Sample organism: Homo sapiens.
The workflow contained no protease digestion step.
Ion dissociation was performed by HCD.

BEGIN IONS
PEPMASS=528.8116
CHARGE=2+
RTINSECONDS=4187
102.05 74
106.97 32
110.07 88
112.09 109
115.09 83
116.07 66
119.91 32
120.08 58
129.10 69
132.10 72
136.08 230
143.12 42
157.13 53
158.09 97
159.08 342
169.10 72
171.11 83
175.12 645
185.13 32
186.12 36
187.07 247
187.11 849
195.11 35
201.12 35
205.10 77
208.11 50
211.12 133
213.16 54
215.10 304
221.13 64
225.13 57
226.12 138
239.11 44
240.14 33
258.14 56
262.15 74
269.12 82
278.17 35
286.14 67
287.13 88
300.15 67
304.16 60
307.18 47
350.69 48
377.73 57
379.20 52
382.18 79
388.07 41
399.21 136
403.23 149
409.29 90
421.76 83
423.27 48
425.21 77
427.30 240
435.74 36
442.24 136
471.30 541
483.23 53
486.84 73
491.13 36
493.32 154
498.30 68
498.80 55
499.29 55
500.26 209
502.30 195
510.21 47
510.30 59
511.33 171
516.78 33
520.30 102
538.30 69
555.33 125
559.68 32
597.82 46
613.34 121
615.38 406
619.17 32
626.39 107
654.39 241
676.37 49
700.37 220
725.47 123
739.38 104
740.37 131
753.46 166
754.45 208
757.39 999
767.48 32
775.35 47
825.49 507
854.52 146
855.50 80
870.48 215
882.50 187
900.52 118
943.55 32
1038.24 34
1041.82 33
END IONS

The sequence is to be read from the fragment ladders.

Since the precursor at m/z 528.8116 has charge 2+, its neutral mass is 1055.609 Da.

Starting from water plus a proton (19.018), the y series reads from the C-terminus:
y1 175.12: +156.10 = R
y2 304.16: +129.04 = E
y3 403.23: +99.07 = V
y4 502.30: +99.07 = V
y5 615.38: +113.08 = L/I
Delta mass, final y ion to intact peptide (MH+): 441.24 = a gap of unknown composition

The b-ion series, read from the N-terminus, with a start of 1.007 (one proton):
b2 215.10: +214.09 = a gap, perhaps D + V
b3 286.14: +71.04 = A
b4 442.24: +156.10 = R
b5 555.33: +113.09 = L/I
b6 654.39: +99.06 = V
b7 753.46: +99.07 = V
b8 882.50: +129.04 = E
Delta (MH+ - H2O - last b): 156.11 = R

That gives (214.09 Da)ARLVVER; these steps do not settle the rest. Any L could be I.

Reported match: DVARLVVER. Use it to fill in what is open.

DV weighs 214.095, for the gap of 214.09.
Total: 1055.609 Da calculated, 1055.609 Da from the precursor.

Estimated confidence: firm
Labelled peaks:
102.05	E immonium
112.09	R-NH3 immonium
143.12	int VA-CO
158.09	y1-NH3
171.11	int VA
175.12	y1
187.11	a2
213.16	int LV
215.10	b2
258.14	a3
278.17	b5 2+
286.14	b3
287.13	y2-NH3
304.16	y2
377.73	y6-NH3 2+
403.23	y3
421.76	y7 2+
425.21	b4-NH3
442.24	b4
471.30	y8 2+
502.30	y4
520.30	p-NH3 2+
538.30	b5-NH3
555.33	b5
615.38	y5
626.39	a6
654.39	b6
725.47	a7
753.46	b7
754.45	y6-NH3
825.49	y7-NH3
882.50	b8